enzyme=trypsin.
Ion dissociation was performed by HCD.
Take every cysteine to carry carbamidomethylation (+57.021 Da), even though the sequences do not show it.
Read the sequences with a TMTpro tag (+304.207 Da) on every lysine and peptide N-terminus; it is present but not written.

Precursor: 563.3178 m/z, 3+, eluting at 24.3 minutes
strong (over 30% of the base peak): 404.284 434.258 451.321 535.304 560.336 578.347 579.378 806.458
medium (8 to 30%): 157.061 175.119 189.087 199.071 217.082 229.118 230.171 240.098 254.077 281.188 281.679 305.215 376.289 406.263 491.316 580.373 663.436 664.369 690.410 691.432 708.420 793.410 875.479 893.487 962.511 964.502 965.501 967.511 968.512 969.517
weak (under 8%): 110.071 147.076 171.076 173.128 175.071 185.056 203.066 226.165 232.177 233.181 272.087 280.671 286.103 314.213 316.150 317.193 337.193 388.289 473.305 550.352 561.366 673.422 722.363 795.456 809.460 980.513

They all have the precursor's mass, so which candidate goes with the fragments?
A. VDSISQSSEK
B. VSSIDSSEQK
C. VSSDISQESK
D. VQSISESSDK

Candidate B.

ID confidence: 99%
Peaks accounted for: b3+ = 578.347; y1+ = 451.321; b1+ = 404.284; b5+ = 806.458; b3-H2O+ = 560.336; y2+ = 579.378; b4+ = 691.432; cleaved tag = 305.215; b2+ = 491.316; y2-NH3++ = 281.679; y3+ = 708.420; internal-SE = 217.082; b7-H2O+ = 962.511; a1+ = 376.289; b6-H2O+ = 875.479; internal-SS-H2O = 157.061; b6+ = 893.487; a4+ = 663.436; y3-H2O+ = 690.410; internal-ID = 229.118; internal-SE-CO = 189.087; internal-SE-H2O = 199.071; a3+ = 550.352; internal-SS = 175.071; internal-SS-CO = 147.076; b4-H2O+ = 673.422; b2-H2O+ = 473.305; y1++ = 226.165; b7+ = 980.513; y4+ = 795.456; internal-DS-H2O = 185.056; y2-H2O+ = 561.366; internal-DS = 203.066; internal-SID = 316.150